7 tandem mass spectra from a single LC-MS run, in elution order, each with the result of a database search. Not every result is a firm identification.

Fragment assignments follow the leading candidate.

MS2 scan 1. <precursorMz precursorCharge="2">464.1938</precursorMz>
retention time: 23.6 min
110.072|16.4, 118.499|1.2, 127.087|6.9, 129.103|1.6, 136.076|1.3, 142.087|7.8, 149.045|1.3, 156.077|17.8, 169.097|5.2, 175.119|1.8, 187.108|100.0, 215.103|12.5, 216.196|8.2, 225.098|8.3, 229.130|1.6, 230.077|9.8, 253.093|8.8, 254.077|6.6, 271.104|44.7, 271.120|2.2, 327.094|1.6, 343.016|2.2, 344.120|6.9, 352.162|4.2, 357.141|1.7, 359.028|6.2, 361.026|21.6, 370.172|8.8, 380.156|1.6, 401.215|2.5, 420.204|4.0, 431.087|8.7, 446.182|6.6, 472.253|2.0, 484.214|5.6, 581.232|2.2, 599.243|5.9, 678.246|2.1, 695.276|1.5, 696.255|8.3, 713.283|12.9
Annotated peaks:
| m/z | ion |
|---|---|
| 156.077 | y1+ +H |
| 271.104 | y2+ +D |
| 370.172 | y3+ +V |
| 484.214 | y4+ +N |
| 599.243 | y5+ +D |
| 713.283 | y6+ +N |
| 215.103 | b2+ +DV |
| 253.093 | y2-H2O+ |
| 352.162 | y3-H2O+ |
| 581.232 | y5-H2O+ |
| 695.276 | y6-H2O+ |
| 696.255 | y6-NH3+ |
| 187.108 | a2+ |
| 230.077 | ND internal |
| 344.120 | NDN internal |
| 110.072 | imm(H) |
ID: DVNDNVDH
Match confidence: 99%
Calculated mass: 926.3730 Da; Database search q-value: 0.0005; From protein: Polysulphide reductase, NrfD family (NAMH_1520, B9L6C2); Position in protein: 426-433

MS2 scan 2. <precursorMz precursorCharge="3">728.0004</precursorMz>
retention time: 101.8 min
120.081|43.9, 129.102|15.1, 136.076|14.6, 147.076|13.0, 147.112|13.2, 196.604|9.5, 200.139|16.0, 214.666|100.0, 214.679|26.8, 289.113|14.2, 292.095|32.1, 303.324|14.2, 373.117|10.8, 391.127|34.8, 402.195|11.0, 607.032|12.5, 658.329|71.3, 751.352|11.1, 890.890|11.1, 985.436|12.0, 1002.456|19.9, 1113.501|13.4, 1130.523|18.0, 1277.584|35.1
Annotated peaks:
| m/z | ion |
|---|---|
| 147.112 | y1+ +K |
| 658.329 | y5+ |
| 1002.456 | y8+ +NTE |
| 1130.523 | y9+ +Q |
| 1277.584 | y10+ +F |
| 890.890 | y14++ |
| 289.113 | b3+ +SSN |
| 402.195 | b4+ +L |
| 129.102 | y1-H2O+ |
| 985.436 | y8-NH3+ |
| 1113.501 | y9-NH3+ |
| 751.352 | y12-H2O++ |
| 147.076 | a2+ |
| 373.117 | C(cam)TE-H2O internal |
| 391.127 | C(cam)TE internal |
| 120.081 | imm(F) |
| 136.076 | imm(Y) |
ID: SSNLC(cam)TEIFQNTEPNHYK
Match confidence: 90%
Calculated mass: 2180.9797 Da; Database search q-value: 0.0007; From protein: Ribonucleoside-diphosphate reductase (NAMH_0403, B9L868); Position in protein: 444-461

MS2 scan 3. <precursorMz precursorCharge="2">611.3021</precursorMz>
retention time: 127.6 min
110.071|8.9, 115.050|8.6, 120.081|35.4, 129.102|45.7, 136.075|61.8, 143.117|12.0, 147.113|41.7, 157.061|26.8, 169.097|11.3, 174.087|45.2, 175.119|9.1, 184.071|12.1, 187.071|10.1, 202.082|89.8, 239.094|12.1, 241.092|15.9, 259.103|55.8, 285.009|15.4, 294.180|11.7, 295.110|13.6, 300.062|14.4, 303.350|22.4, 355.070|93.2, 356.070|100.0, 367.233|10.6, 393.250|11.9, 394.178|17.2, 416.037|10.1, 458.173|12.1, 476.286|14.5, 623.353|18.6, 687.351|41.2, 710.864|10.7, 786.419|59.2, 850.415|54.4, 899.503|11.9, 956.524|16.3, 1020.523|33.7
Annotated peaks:
| m/z | ion |
|---|---|
| 147.113 | y1+ +K |
| 294.180 | y2+ +F |
| 393.250 | y3+ +V |
| 687.351 | y5+ +FM(ox) |
| 850.415 | y6+ +Y |
| 1020.523 | y8+ +GL |
| 202.082 | b2+ +NS |
| 259.103 | b3+ +G |
| 129.102 | y1-H2O+ |
| 476.286 | y4-CH4SO+ |
| 623.353 | y5-CH4SO+ |
| 786.419 | y6-CH4SO+ |
| 899.503 | y7-CH4SO+ |
| 956.524 | y8-CH4SO+ |
| 184.071 | b2-H2O+ |
| 241.092 | b3-H2O+ |
| 174.087 | a2+ |
| 295.110 | FM(ox) internal |
| 394.178 | FM(ox)V internal |
| 458.173 | YFM(ox) internal |
| 120.081 | imm(F) |
| 136.075 | imm(Y) |
ID: NSGLYFM(ox)VFK
Match confidence: 99%
Calculated mass: 1220.5900 Da; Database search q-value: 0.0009; From protein: Ribosome hibernation promoting factor (NAMH_0838, B9L9D3); Position in protein: 137-146

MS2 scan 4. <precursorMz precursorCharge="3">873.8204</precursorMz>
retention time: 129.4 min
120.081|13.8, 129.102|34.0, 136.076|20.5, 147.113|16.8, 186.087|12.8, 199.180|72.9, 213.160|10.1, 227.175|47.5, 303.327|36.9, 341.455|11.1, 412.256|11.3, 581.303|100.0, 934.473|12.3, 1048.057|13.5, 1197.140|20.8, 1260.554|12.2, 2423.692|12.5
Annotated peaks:
| m/z | ion |
|---|---|
| 147.113 | y1+ +K |
| 581.303 | y5+ |
| 1048.057 | y18++ |
| 1197.140 | y21++ +ANL |
| 227.175 | b2+ +IL |
| 412.256 | b4+ +AN |
| 129.102 | y1-H2O+ |
| 199.180 | a2+ |
| 186.087 | AN internal |
| 213.160 | LV internal |
| 120.081 | imm(F) |
ID: ILANLTNQQLVVKDDFLIPEHAK
Match confidence: 60%
Competing matches: other (confidence 40%)

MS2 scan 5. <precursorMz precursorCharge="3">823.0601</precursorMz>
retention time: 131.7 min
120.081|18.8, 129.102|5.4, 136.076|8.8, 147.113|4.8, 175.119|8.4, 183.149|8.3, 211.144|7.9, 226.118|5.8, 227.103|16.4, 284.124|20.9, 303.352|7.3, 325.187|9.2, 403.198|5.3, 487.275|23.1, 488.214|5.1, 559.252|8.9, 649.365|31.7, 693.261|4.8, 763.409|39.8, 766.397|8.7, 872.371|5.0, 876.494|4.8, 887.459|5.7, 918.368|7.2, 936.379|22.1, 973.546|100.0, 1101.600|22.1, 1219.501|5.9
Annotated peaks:
| m/z | ion |
|---|---|
| 175.119 | y1+ +R |
| 649.365 | y5+ |
| 325.187 | y5++ |
| 763.409 | y6+ +N |
| 876.494 | y7+ +I |
| 973.546 | y8+ +P |
| 487.275 | y8++ |
| 1101.600 | y10+ +GA |
| 766.397 | y14++ |
| 693.261 | b6+ |
| 936.379 | b9+ +SGV |
| 1219.501 | b12+ +PEG |
| 918.368 | b9-H2O+ |
| 183.149 | PI-CO internal |
| 211.144 | PI internal |
| 226.118 | GAP internal |
| 227.103 | PE internal |
| 284.124 | PEG internal |
| 488.214 | PEGFG internal |
| 559.252 | PEGFGA internal |
| 120.081 | imm(F) |
| 136.076 | imm(Y) |
ID: LMDDAM(ox)SGVPEGFGAPINPTIYR
Match confidence: 45%
Competing matches: LM(ox)DDAMSGVPEGFGAPINPTIYR (confidence 45%)
The doubt is over which residue is modified.
From protein: DUF505 domain-containing protein (NAMH_1115, B9LA53); Position in protein: 519-541

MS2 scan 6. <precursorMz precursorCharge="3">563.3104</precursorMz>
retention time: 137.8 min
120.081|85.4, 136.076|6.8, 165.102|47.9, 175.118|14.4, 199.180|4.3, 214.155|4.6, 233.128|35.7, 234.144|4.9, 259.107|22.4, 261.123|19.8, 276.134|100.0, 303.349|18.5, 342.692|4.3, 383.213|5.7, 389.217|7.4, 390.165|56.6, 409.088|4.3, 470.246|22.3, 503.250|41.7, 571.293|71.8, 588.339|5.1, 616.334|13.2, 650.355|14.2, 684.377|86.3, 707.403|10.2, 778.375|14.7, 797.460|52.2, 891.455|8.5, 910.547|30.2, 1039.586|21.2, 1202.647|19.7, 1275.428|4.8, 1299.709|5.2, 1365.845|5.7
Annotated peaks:
| m/z | ion |
|---|---|
| 175.118 | y1+ +R |
| 383.213 | y3+ +AH |
| 470.246 | y4+ +S |
| 571.293 | y5+ +T |
| 684.377 | y6+ +I |
| 342.692 | y6++ |
| 797.460 | y7+ +I |
| 910.547 | y8+ +L |
| 1039.586 | y9+ +E |
| 1202.647 | y10+ +Y |
| 1299.709 | y11+ +P |
| 650.355 | y11++ |
| 276.134 | b2+ +FQ |
| 389.217 | b3+ +I |
| 778.375 | b6+ +PYE |
| 891.455 | b7+ +L |
| 259.107 | b2-NH3+ |
| 233.128 | PY-CO internal |
| 261.123 | PY internal |
| 390.165 | PYE internal |
| 503.250 | IPYE internal |
| 616.334 | PYELI internal |
| 120.081 | imm(F) |
| 136.076 | imm(Y) |
ID: FQIPYELIITSAHR
Match confidence: 99%
Calculated mass: 1686.9093 Da; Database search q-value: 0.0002; From protein: N5-carboxyaminoimidazole ribonucleotide mutase (purE, B9L665); Position in protein: 27-40

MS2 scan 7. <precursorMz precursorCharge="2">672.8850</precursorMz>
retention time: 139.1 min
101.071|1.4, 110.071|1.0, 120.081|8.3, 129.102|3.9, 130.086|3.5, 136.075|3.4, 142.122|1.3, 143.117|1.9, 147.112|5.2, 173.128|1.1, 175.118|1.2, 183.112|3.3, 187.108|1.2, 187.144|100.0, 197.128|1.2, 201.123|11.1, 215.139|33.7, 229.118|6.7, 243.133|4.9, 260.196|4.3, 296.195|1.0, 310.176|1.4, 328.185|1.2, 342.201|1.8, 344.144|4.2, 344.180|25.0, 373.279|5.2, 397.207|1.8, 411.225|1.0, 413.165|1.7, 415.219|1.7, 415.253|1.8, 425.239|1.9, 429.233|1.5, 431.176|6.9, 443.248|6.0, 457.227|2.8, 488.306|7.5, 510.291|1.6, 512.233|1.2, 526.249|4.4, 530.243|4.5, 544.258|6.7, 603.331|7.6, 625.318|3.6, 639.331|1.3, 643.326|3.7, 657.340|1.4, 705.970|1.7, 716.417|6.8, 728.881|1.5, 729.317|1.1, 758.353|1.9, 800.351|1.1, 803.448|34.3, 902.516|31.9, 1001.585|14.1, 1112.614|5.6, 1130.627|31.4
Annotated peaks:
| m/z | ion |
|---|---|
| 147.112 | y1+ +K |
| 260.196 | y2+ +I |
| 373.279 | y3+ +L |
| 488.306 | y4+ +D |
| 603.331 | y5+ +D |
| 716.417 | y6+ +L |
| 803.448 | y7+ +S |
| 902.516 | y8+ +V |
| 1001.585 | y9+ +V |
| 1130.627 | y10+ +E |
| 215.139 | b2+ +TI |
| 344.180 | b3+ +E |
| 443.248 | b4+ +V |
| 129.102 | y1-H2O+ |
| 130.086 | y1-NH3+ |
| 1112.614 | y10-H2O+ |
| 197.128 | b2-H2O+ |
| 425.239 | b4-H2O+ |
| 187.144 | a2+ |
| 415.253 | a4+ |
| 173.128 | SL-CO internal |
| 183.112 | SL-H2O internal |
| 187.108 | VS internal |
| 201.123 | SL internal |
| 229.118 | EV internal |
| 243.133 | IE internal |
| 310.176 | EVV-H2O internal |
| 328.185 | EVV internal |
| 342.201 | IEV internal |
| 344.144 | LDD internal |
| 415.219 | EVVS internal |
| 431.176 | SLDD internal |
| 457.227 | LDDL internal |
ID: TIEVVSLDDLIK
Match confidence: 99%
Calculated mass: 1343.7548 Da; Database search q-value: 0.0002; From protein: ATP-grasp domain-containing protein (NAMH_0703, B9L906); Position in protein: 134-145

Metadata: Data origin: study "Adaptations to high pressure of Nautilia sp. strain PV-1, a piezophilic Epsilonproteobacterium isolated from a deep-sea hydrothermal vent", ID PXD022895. The sample analysed here came from Nautilia sp. PV-1. The study examines how hydrostatic pressure affects protein expression in a piezophilic, thermophilic, chemolithoautotrophic deep-sea vent bacterium. Cells were grown in a high-pressure continuous culture at high pressure (20 MPa) and low pressure, and in low-pressure batch culture, and compared by label-free spectral-counting proteomics with two biological and two technical replicates. Protein digestion was performed with trypsin. Note that the instrument was Q Exactive HF.